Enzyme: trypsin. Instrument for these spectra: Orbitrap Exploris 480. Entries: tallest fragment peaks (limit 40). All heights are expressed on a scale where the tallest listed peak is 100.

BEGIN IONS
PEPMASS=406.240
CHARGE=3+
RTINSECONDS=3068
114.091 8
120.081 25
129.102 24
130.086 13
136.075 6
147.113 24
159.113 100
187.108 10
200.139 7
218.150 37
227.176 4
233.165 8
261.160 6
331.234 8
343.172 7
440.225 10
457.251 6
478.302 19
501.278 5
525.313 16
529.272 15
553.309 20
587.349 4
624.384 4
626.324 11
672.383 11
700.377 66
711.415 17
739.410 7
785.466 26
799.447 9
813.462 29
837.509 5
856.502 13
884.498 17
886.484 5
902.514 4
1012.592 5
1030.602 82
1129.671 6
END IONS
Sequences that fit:
  SVGREPIFIAK (99%)
Mods: none | Theoretical neutral mass: 1215.6976 Da | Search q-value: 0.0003
Peak assignments:
120.08  imm(F)
129.10  y1-H2O
130.09  y1-NH3
147.11  y1
159.11  a2
187.11  b2
200.14  y2-H2O
218.15  y2
233.17  int. IF-CO
261.16  int. IF
331.23  y3
343.17  int. GRE
440.23  int. GREP
478.30  y4
501.28  a5
529.27  b5
626.32  b6
711.42  a7
739.41  b7
886.48  b8
1012.59  y9-H2O
1030.60  y9
1129.67  y10